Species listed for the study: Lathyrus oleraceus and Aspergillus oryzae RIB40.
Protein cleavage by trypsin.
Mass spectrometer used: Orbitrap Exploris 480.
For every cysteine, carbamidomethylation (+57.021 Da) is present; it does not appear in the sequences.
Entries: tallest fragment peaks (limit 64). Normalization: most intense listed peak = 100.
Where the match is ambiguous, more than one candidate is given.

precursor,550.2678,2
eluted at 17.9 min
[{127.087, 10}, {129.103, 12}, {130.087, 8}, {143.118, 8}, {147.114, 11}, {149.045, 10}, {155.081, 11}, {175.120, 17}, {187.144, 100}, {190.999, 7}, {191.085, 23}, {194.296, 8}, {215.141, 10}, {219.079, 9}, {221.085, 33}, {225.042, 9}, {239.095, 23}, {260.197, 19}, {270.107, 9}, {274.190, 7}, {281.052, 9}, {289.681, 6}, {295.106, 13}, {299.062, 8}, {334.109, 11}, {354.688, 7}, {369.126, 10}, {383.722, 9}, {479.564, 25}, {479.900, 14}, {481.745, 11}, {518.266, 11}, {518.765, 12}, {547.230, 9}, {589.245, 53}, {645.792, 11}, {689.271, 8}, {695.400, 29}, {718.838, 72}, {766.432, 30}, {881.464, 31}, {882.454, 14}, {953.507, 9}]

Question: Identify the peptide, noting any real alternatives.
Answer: M[Oxidation]ADAGLNHVR (confident, 99%)

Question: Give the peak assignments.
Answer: 155.081 b2-CH4SO, 175.120 y1, 191.085 a2, 219.079 b2, 270.107 b3-CH4SO, 274.190 y2, 334.109 b3, 383.722 y7(2+), 695.400 y6, 766.432 y7, 881.464 y8

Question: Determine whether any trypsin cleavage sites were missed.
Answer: It has none.